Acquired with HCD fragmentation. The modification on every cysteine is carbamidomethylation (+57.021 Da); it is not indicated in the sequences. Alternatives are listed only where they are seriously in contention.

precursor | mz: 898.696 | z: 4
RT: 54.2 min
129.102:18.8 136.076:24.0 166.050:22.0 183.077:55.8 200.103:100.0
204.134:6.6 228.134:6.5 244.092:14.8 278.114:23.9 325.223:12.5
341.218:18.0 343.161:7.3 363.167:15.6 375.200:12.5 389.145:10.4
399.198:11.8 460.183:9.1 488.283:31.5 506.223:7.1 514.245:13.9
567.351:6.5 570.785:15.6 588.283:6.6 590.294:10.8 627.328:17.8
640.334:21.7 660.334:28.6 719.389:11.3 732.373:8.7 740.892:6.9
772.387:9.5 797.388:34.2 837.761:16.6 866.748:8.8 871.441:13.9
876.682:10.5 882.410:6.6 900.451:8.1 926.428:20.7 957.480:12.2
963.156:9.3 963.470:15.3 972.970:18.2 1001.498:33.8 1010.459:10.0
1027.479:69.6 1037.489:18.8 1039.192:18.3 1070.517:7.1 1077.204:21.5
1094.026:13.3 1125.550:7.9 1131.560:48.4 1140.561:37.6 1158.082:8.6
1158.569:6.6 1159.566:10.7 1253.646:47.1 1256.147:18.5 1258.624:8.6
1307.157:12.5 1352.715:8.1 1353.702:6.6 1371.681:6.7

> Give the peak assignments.
y(2) +GK	204.134
y(4) +GN	375.200
y(5) +L	488.283
y(7) +GD	660.334
y(8) +H	797.388
y(8)^2+	399.198
y(9) +E	926.428
y(10) +T	1027.479
y(10)^2+	514.245
y(10)^3+	343.161
y(11) +I	1140.561
y(11)^2+	570.785
y(12) +L	1253.646
y(12)^2+	627.328
y(13) +V	1352.715
y(14)^2+ +Q	740.892
y(18)^2+	972.970
y(19)^2+ +E	1037.489
y(20)^2+ +I	1094.026
y(21)^2+ +K	1158.082
y(21)^3+	772.387
y(23)^2+ +PV	1256.147
y(23)^3+	837.761
y(24)^3+ +T	871.441
y(26)^3+ +QF	963.156
y(27)^3+ +D	1001.498
y(28)^3+ +L	1039.192
y(29)^3+ +N	1077.204
y(30)^3+ +Y	1131.560
b(2) +AQ	200.103
b(3) +Y	363.167
b(5) +NL	590.294
y(1)-H2O	129.102
y(10)-NH3	1010.459
y(14)-NH3^2+	732.373
y(25)-NH3^2+	1371.681
b(2)-NH3	183.077
b(4)-NH3	460.183
NL internal	228.134
DQ internal	244.092
YN internal	278.114
PVK internal	325.223
QVL internal	341.218
YNLD internal	506.223
PVKIE internal	567.351
imm. Y	136.076

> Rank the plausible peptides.
AQYNLDQFTPVKIEGYEDQVLITEHGDLGNGK
Estimated probability: 0.99